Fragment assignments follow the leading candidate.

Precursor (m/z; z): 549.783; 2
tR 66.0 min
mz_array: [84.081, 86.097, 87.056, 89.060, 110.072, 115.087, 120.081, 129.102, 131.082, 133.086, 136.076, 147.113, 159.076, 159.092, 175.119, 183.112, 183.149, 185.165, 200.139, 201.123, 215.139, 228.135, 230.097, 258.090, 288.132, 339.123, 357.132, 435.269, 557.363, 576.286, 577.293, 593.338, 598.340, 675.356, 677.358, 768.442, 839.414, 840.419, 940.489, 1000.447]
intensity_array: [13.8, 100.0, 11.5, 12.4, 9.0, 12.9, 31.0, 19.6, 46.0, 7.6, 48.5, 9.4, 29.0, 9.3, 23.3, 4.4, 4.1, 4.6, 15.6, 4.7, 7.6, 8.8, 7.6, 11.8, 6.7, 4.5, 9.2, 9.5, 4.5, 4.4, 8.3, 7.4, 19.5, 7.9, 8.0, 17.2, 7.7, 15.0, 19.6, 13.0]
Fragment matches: 175.119 = y1, 435.269 = y3, 598.340 = y4, 768.442 = y6, 940.489 = y8, 159.076 = b2, 131.082 = a2, 86.097 = Imm-L/I, 120.081 = Imm-F, 136.076 = Imm-Y
Proposed peptide: SAGDGLYFLR
Confidence in the match: very strong, 99%
Modified residues: none
Elemental formula: C50H75N13O15
Monoisotopic mass: 1097.5506 Da
Intensity explained: 56%
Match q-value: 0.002
Measured neutral mass: 1097.551 Da
Termini: one end was not made by the enzyme
Order not fixed by the main ion series: S1-A2, G3-D4, G5-L6, F8-L9

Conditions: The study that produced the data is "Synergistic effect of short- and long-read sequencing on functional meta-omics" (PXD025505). The study compares short-read, long-read and hybrid metagenomic assemblies for gene and protein prediction. For one human fecal sample from a healthy volunteer, metatranscriptomic and metaproteomic data were used to check the metagenome-based protein predictions. The single metaproteomic run is searched against the predicted protein databases. Recorded for this sample: organism: human gut metagenome; material: feces; clinical group: healthy; extract: protein fraction from sequential DNA/RNA/protein extraction, in-gel tryptic digest. Digestion was done with trypsin. The instrument used was Q Exactive HF.